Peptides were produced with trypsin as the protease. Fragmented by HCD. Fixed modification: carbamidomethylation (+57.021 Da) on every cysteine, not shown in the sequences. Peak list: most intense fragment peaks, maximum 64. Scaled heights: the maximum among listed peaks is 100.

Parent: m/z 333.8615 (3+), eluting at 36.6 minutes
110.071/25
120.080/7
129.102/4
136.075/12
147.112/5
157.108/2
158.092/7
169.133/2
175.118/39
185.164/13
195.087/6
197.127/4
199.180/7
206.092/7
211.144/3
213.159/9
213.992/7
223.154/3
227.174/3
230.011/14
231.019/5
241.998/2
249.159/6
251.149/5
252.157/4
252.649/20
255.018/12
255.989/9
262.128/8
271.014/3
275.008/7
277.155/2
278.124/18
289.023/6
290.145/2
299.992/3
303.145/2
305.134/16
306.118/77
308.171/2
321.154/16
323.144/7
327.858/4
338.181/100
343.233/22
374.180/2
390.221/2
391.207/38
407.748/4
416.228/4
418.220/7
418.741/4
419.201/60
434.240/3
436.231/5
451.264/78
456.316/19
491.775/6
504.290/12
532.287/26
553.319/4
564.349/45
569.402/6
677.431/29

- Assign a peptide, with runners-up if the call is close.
  * QGHLLLYR (99%)

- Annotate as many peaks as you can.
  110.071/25 imm H
120.080/7 unassigned
129.102/4 unassigned
136.075/12 imm Y
147.112/5 unassigned
157.108/2 y1-H2O
158.092/7 a2
169.133/2 unassigned
175.118/39 y1
185.164/13 unassigned
195.087/6 int. GH
197.127/4 unassigned
199.180/7 int. LL-CO
206.092/7 unassigned
211.144/3 unassigned
213.159/9 unassigned
213.992/7 unassigned
223.154/3 int. HL-CO
227.174/3 int. LL
230.011/14 unassigned
231.019/5 unassigned
241.998/2 unassigned
249.159/6 int. LY-CO
251.149/5 int. HL
252.157/4 unassigned
252.649/20 unassigned
255.018/12 unassigned
255.989/9 unassigned
262.128/8 unassigned
271.014/3 unassigned
275.008/7 unassigned
277.155/2 int. LY
278.124/18 unassigned
289.023/6 unassigned
290.145/2 unassigned
299.992/3 unassigned
303.145/2 unassigned
305.134/16 b3-H2O
306.118/77 b3-NH3
308.171/2 int. GHL
321.154/16 y2-NH3
323.144/7 b3
327.858/4 precursor-H2O³⁺
338.181/100 y2
343.233/22 unassigned
374.180/2 unassigned
390.221/2 unassigned
391.207/38 unassigned
407.748/4 y6²⁺
416.228/4 unassigned
418.220/7 b4-H2O
418.741/4 unassigned
419.201/60 b4-NH3
434.240/3 y3-NH3
436.231/5 b4
451.264/78 y3
456.316/19 unassigned
491.775/6 unassigned
504.290/12 unassigned
532.287/26 b5-NH3
553.319/4 unassigned
564.349/45 y4
569.402/6 unassigned
677.431/29 y5

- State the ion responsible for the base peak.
  m/z 338.181: y2, the last 2 residues (YR), charge 1+.

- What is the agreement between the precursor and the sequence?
  Theory gives m/z 333.8627; the error is then -3.5 ppm.